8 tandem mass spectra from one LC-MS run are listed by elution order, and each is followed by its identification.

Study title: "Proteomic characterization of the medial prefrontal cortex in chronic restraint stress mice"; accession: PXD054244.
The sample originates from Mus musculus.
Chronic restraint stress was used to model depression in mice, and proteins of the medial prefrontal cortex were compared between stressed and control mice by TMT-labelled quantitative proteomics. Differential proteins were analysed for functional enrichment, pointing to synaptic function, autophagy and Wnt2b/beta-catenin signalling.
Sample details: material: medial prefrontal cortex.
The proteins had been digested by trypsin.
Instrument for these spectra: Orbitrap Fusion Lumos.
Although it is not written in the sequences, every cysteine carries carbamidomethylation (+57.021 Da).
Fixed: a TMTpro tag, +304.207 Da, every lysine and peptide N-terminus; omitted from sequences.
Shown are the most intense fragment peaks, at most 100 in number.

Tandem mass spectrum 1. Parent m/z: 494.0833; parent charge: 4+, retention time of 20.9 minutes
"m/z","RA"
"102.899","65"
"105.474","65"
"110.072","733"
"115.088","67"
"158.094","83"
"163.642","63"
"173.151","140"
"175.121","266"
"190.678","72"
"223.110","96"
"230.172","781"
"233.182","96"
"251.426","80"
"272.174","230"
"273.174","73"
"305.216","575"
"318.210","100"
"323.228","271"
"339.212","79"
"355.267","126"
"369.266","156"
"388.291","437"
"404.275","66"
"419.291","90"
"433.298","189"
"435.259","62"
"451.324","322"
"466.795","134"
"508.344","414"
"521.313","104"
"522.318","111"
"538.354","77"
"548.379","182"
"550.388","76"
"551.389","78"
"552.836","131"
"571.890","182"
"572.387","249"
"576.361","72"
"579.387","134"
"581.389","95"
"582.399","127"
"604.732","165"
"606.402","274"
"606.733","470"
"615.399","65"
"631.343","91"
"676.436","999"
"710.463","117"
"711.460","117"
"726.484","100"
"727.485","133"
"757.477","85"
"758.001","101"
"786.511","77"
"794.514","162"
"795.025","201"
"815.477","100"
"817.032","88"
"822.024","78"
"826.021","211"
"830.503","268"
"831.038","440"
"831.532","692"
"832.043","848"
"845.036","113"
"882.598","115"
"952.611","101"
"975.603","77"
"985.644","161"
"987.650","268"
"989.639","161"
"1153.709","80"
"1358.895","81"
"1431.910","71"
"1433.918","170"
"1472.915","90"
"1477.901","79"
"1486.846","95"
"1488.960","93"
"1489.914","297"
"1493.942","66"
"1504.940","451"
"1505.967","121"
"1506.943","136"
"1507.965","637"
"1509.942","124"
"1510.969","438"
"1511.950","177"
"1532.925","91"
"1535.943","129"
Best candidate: KQKPAGK
Certainty: 0.90
Peak assignments: {"whole tag": 305.216, "b1++": 369.266, "b2++": 433.298, "y1": 451.324, "y2": 508.344, "y3": 579.387, "y4": 676.436, "b6-NH3": 1505.967}

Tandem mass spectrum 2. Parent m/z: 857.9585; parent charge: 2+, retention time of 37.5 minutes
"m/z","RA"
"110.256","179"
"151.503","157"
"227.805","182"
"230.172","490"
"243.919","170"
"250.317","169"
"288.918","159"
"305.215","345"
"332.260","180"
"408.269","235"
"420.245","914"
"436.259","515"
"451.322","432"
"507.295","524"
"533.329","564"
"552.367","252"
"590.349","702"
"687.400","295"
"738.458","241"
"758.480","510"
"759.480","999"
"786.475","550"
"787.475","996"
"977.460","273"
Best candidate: MAPEEDWTK
Certainty: 0.99
Peak assignments: {"whole tag": 305.215, "a1": 408.269, "b1": 436.259, "y1": 451.322, "b2": 507.295, "y2": 552.367, "y3": 738.458, "b6": 977.460}

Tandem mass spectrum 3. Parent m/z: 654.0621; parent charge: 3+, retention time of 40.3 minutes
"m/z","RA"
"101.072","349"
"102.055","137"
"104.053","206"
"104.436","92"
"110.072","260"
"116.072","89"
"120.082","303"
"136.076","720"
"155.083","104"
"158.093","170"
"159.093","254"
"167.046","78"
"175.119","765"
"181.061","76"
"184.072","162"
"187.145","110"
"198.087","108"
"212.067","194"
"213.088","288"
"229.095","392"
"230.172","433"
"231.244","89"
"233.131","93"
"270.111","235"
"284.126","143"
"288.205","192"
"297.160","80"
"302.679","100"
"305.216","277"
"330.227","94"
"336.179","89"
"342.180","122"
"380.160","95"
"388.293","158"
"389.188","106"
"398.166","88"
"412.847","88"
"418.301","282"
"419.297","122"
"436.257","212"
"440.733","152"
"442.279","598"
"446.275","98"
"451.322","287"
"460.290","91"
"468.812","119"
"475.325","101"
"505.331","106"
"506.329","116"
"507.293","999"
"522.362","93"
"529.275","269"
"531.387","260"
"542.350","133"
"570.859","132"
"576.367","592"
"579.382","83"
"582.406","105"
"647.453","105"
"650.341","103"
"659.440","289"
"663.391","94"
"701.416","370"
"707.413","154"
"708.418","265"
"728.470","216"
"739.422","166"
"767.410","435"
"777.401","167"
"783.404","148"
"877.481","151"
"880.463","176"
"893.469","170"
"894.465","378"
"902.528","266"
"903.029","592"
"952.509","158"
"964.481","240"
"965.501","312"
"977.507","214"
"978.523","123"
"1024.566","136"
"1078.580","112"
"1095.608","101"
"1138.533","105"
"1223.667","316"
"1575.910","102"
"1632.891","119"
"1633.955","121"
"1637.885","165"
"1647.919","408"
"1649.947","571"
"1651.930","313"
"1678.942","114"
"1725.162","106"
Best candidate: KGAAFGFNVIATR
Certainty: 0.99
Peak assignments: {"immonium F": 120.082, "y1-NH3": 158.093, "y1": 175.119, "whole tag": 305.216, "y4-H2O": 442.279, "y4": 460.290, "b4++": 468.812, "b5++": 542.350, "b6++": 570.859, "b8++": 701.416, "y8": 877.481, "y9": 1024.566, "y10-NH3": 1078.580, "y10": 1095.608, "y12": 1223.667}

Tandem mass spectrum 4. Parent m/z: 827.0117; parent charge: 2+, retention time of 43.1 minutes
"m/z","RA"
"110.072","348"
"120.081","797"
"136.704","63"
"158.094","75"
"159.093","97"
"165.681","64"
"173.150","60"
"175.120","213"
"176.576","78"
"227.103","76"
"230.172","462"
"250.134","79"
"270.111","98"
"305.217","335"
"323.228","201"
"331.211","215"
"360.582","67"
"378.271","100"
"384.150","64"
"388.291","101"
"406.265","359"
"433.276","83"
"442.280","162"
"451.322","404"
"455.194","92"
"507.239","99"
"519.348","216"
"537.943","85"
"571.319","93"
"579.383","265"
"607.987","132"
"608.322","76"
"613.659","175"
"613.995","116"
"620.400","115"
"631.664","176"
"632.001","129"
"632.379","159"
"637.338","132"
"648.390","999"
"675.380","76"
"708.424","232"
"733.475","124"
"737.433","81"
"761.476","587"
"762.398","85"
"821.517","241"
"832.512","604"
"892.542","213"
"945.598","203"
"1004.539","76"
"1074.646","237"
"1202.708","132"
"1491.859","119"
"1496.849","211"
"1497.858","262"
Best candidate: TLEIALEQK
Certainty: 0.99
Peak assignments: {"whole tag": 305.217, "a1": 378.271, "b1": 406.265, "y1": 451.322, "b2": 519.348, "y2": 579.383, "a3": 620.400, "b3": 648.390, "y3": 708.424, "b4": 761.476, "y4": 821.517, "b5": 832.512, "y5": 892.542, "b6": 945.598, "b7": 1074.646, "b8": 1202.708}

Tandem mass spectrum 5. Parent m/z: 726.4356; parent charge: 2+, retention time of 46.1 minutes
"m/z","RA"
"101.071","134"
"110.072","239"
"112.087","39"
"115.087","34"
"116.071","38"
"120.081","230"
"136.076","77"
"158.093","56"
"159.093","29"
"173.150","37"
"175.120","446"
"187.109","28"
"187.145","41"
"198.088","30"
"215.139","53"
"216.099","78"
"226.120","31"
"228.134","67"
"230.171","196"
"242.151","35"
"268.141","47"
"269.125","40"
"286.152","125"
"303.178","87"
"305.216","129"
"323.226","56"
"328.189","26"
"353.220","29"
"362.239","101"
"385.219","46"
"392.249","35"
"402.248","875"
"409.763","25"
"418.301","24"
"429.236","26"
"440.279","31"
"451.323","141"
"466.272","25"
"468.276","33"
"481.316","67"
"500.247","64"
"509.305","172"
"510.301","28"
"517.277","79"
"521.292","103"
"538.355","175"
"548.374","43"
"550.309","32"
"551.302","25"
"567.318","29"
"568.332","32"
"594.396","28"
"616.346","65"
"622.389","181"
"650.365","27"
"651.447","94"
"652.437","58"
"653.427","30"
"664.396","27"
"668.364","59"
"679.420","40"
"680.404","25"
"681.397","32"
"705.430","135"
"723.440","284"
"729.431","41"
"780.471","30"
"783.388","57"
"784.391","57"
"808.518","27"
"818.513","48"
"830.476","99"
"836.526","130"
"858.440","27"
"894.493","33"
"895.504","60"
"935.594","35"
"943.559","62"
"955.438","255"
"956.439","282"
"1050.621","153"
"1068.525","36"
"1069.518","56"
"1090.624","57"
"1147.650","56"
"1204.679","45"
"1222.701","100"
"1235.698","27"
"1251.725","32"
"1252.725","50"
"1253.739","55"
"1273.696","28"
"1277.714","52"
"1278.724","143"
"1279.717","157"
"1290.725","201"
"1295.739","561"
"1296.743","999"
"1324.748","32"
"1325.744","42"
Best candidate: GFITIVDVQR
Certainty: 0.99
Peak assignments: {"immonium Q": 101.071, "immonium R-NH3": 112.087, "immonium F": 120.081, "y1-NH3": 158.093, "y1": 175.120, "y2-NH3": 286.152, "y2": 303.178, "whole tag": 305.216, "internal IVD": 328.189, "b1": 362.239, "y3-NH3": 385.219, "y3": 402.248, "internal TIVD": 429.236, "a2": 481.316, "y4-NH3": 500.247, "b2": 509.305, "y4": 517.277, "a3": 594.396, "y5": 616.346, "b3": 622.389, "b4-H2O": 705.430, "b4": 723.440, "y6": 729.431, "b5-H2O": 818.513, "y7": 830.476, "b5": 836.526, "b6": 935.594, "y8": 943.559, "b7": 1050.621, "y9": 1090.624}

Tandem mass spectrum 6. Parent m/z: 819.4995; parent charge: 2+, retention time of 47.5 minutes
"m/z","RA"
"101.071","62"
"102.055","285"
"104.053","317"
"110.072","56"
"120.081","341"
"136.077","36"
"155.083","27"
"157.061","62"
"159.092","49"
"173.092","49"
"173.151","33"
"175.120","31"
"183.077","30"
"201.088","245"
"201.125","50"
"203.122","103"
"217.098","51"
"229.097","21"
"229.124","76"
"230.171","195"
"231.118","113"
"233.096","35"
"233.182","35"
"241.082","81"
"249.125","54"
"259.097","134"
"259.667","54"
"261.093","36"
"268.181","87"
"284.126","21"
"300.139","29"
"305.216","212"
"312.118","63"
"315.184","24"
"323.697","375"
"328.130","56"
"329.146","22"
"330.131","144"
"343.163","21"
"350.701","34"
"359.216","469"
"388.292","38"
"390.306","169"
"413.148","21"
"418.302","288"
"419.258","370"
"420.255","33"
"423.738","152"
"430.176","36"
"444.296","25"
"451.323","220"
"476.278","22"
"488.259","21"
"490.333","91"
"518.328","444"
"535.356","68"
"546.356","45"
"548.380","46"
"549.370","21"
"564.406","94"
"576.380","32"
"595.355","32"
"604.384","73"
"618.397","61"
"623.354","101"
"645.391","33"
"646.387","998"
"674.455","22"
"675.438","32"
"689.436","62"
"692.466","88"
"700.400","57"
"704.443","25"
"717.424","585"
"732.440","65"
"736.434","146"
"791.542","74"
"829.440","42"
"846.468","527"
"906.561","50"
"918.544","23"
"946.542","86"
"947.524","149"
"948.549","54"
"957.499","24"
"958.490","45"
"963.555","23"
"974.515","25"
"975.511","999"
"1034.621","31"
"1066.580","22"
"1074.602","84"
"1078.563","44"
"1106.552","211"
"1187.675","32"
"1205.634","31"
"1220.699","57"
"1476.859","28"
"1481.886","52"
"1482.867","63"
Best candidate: IWQDVQLK
Certainty: 0.90
Peak assignments: {"immonium Q": 101.071, "immonium W": 159.092, "whole tag": 305.216, "a1": 390.306, "b1": 418.302, "y1": 451.323, "y2": 564.406, "a2": 576.380, "b2": 604.384, "y3-H2O": 674.455, "y3-NH3": 675.438, "y3": 692.466, "a3": 704.443, "b3": 732.440, "y4": 791.542, "y5": 906.561, "a5": 918.544, "b5": 946.542, "y6": 1034.621, "b6": 1074.602, "b7": 1187.675, "y7": 1220.699}

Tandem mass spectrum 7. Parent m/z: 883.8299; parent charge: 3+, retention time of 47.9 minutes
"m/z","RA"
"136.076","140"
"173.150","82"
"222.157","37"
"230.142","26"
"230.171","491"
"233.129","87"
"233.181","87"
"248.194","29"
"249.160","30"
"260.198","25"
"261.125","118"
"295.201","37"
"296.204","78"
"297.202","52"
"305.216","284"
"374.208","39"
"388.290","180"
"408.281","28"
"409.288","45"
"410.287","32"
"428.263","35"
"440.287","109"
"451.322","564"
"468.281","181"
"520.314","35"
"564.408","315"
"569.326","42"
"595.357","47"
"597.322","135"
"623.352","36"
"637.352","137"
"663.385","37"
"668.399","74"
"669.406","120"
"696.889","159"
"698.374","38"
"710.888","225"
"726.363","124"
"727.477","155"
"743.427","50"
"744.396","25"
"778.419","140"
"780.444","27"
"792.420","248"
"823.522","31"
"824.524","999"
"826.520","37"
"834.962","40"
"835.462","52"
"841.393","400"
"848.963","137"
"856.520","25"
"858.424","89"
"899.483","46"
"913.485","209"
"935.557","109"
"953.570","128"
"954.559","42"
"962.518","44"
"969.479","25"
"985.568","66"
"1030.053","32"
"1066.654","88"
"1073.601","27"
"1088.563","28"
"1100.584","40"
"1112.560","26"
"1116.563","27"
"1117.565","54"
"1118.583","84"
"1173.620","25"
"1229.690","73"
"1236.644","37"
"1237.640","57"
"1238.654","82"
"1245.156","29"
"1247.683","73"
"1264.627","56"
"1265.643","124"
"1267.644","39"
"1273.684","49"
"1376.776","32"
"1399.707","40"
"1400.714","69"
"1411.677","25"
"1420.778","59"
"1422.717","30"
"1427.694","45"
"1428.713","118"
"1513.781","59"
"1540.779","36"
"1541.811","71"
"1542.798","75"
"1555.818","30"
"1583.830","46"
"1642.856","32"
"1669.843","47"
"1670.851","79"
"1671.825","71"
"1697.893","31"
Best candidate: YEEDKFYLEPYLK
Certainty: 0.99
Peak assignments: {"immonium Y": 136.076, "internal PY-CO": 233.129, "internal PY": 261.125, "whole tag": 305.216, "internal PYL": 374.208, "a1": 440.287, "y1": 451.322, "b1": 468.281, "y2": 564.408, "a2": 569.326, "b2": 597.322, "b5++": 637.352, "a3": 698.374, "b6++": 710.888, "b3": 726.363, "y3": 727.477, "b7++": 792.420, "y4": 824.524, "b4": 841.393, "b8++": 848.963, "b9++": 913.485, "y5-H2O": 935.557, "y5": 953.570, "y6": 1066.654, "y8": 1376.776, "b6": 1420.778, "b7": 1583.830}

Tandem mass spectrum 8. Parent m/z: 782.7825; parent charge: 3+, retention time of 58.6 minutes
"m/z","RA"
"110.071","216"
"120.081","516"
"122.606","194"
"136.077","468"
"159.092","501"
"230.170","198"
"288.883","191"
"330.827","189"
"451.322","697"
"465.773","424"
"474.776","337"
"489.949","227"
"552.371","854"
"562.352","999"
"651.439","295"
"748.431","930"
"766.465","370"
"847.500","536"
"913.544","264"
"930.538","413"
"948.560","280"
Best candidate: TGVWVTLGSEVFDVTK
Certainty: 0.99
Peak assignments: {"immonium F": 120.081, "immonium W": 159.092, "y1": 451.322, "y2": 552.371, "b3": 562.352, "y3": 651.439, "b4": 748.431, "y4": 766.465, "b5": 847.500, "y5": 913.544, "b6-H2O": 930.538, "b6": 948.560}